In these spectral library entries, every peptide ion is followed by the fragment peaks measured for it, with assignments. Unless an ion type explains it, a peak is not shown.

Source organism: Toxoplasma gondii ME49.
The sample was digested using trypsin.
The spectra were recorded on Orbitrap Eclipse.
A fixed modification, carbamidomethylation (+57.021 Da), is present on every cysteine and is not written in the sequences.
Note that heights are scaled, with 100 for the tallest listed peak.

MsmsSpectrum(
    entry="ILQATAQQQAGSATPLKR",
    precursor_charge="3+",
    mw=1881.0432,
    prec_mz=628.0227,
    ms2=[(145.098,7,"int AT-CO"),(173.093,7,"int AT"),(175.119,20,"y1"),(199.181,68,"a2"),(200.103,17,"int QA"),(227.176,30,"b2"),(242.151,15,"int LQ"),(257.124,14,"int QQ"),(328.162,9,"int AQQ"),(355.235,18,"b3"),(372.188,7,"int QATA"),(450.767,8,"y9 2+"),(513.353,47,"y4"),(569.824,16,"y11-H2O 2+"),(570.315,13,"y11-NH3 2+"),(578.828,7,"y11 2+"),(614.403,18,"y5"),(633.853,14,"y12-H2O 2+"),(634.345,22,"y12-NH3 2+"),(642.857,12,"y12 2+"),(678.375,33,"y13 2+"),(685.439,21,"y6"),(720.386,8,"y14-NH3 2+"),(728.899,41,"y14 2+"),(755.412,9,"y15-H2O 2+"),(755.904,9,"y15-NH3 2+"),(764.420,73,"y15 2+"),(772.467,21,"y7"),(819.445,35,"y16-H2O 2+"),(819.938,46,"y16-NH3 2+"),(828.449,49,"y16 2+"),(829.492,100,"y8"),(884.987,20,"y17 2+"),(900.529,82,"y9"),(1011.564,12,"y10-NH3"),(1028.588,46,"y10"),(1139.625,10,"y11-NH3"),(1156.640,36,"y11"),(1284.701,15,"y12"),(1355.733,12,"y13")]
)
Confidence: confident

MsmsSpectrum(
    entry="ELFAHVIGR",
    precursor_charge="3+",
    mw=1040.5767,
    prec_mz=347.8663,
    ms2=[(84.044,25,"E-H2O immonium"),(86.096,48,"L/I immonium"),(102.055,6,"a1"),(110.071,65,"H immonium"),(112.087,3,"R-NH3 immonium"),(120.081,100,"F immonium"),(158.093,7,"y1-NH3"),(175.119,19,"y1"),(181.109,10,"int AH-CO"),(185.165,6,"int VI-CO"),(191.118,9,"int FA-CO"),(209.104,30,"int AH"),(209.140,20,"int HV-CO"),(213.160,3,"int VI"),(215.114,11,"y2-NH3"),(215.139,12,"a2"),(219.113,3,"int FA"),(225.124,2,"b2-H2O"),(232.141,14,"y2"),(237.135,14,"int HV"),(291.180,52,"y5 2+"),(308.172,8,"int AHV"),(326.699,15,"y6 2+"),(328.198,5,"y3-NH3"),(345.225,51,"y3"),(350.220,2,"int HVI"),(356.172,14,"int FAH"),(400.232,4,"y7 2+"),(444.294,84,"y4"),(455.244,2,"int FAHV"),(581.352,22,"y5"),(652.389,7,"y6")]
)
Confidence: confident

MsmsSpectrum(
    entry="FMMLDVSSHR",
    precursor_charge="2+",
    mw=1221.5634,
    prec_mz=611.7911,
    ms2=[(86.096,41,"L/I immonium"),(104.052,9,"M immonium"),(110.071,12,"H immonium"),(120.080,77,"F immonium"),(175.119,53,"y1"),(251.121,73,"a2"),(279.117,65,"b2"),(410.158,13,"b3"),(486.244,24,"y4"),(585.311,42,"y5"),(700.337,71,"y6"),(813.422,73,"y7"),(944.464,100,"y8")]
)
Confidence: confident